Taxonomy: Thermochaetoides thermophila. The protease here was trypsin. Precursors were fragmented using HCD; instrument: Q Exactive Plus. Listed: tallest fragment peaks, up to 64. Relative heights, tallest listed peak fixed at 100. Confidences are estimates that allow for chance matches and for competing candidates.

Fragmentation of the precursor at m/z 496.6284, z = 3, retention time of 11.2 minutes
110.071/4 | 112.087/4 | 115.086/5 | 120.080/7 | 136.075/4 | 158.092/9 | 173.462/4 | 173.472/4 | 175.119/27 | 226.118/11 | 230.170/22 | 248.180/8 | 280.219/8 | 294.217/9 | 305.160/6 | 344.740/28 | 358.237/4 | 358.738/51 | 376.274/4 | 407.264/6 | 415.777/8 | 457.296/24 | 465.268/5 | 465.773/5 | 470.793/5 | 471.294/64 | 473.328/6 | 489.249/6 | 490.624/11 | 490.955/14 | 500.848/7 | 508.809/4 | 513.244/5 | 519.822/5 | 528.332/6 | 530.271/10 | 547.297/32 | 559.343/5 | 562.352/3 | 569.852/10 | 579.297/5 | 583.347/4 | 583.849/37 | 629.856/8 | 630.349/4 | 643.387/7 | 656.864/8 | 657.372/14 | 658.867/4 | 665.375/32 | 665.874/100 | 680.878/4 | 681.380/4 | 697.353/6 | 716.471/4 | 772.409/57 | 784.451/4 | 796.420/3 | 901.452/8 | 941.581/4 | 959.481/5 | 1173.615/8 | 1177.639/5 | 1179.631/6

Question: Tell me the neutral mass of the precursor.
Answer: Mass (neutral) 1486.863 Da, computed as (m/z − 1.00728) × 3.

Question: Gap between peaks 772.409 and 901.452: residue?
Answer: A residue mass of 129.043, that of glutamate (E), matches the observed gap of 129.043.

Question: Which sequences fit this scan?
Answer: (+229.16)-K(+229.16)EPQPQFR (firm)

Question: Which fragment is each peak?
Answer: y1 175.119, y4 547.297, y6 772.409, y7 901.452, b1(2+) 294.217, b2 716.471, b2(2+) 358.738, b3(2+) 407.264, b4 941.581, b4(2+) 471.294, b5(2+) 519.822, b6(2+) 583.849, y1-17 158.092, y2-17 305.160, y4-17 530.271, precursor-18(3+) 490.624, precursor-17(3+) 490.955, internal-PQ 226.118, imm R-17 112.087, imm F 120.080, tag ion 230.170

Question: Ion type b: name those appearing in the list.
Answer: b1, b2, b3, b4, b5 and b6.

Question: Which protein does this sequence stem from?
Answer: tRNA (guanine(26)-N(2))-dimethyltransferase (CTHT_0038300, G0S8J4, Chaetomium thermophilum), residues 174 to 181.

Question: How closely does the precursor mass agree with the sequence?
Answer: The theoretical value, m/z 496.6293, yields a relative error of -1.9 ppm.

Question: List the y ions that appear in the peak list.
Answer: y1, y4, y6 and y7.